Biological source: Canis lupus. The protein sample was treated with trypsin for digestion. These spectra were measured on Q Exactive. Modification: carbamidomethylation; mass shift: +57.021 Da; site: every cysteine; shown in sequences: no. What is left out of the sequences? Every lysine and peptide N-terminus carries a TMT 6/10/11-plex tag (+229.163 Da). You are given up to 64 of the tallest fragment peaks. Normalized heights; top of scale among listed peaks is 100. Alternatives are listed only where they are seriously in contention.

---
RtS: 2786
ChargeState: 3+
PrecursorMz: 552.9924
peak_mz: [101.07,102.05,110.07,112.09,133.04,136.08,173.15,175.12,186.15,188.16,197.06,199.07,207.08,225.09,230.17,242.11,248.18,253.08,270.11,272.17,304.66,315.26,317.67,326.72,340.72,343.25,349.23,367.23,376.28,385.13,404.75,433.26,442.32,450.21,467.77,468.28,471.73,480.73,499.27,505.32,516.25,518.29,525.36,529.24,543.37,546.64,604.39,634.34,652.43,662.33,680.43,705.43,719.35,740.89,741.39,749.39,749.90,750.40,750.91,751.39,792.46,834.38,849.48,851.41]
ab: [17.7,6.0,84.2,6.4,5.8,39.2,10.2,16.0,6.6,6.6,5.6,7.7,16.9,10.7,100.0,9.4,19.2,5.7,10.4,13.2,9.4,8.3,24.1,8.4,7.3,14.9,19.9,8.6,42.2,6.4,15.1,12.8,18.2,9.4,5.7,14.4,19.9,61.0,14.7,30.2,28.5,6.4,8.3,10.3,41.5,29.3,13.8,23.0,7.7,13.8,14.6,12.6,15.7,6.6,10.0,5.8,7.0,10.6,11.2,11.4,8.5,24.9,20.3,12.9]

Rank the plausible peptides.
LVTHQGSTVEK
Estimated probability: 0.99

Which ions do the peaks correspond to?
230.17 intact tag
110.07 immonium H
376.28 y(1)
543.37 b(3)
505.32 y(2)
849.48 y(6)
442.32 b(2)
101.07 immonium Q
404.75 b(5)^2
343.25 b(1)
680.43 b(4)
604.39 y(3)
433.26 b(6)^2
705.43 y(4)
792.46 y(5)
525.36 b(3)-H2O
315.26 a(1)
652.43 a(4)
340.72 b(4)^2
518.29 b(8)-H2O^2
102.05 immonium E
467.77 b(7)-H2O^2

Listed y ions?
y1, y2, y3, y4, y5 and y6.

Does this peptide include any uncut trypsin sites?
There are none.

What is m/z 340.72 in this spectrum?
m/z 340.72 is labelled b(4)^2, which refers to the first 4 residues (LVTH), charge 2+.

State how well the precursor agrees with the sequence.
The deviation from the calculated m/z of 552.9943 is -3.5 ppm.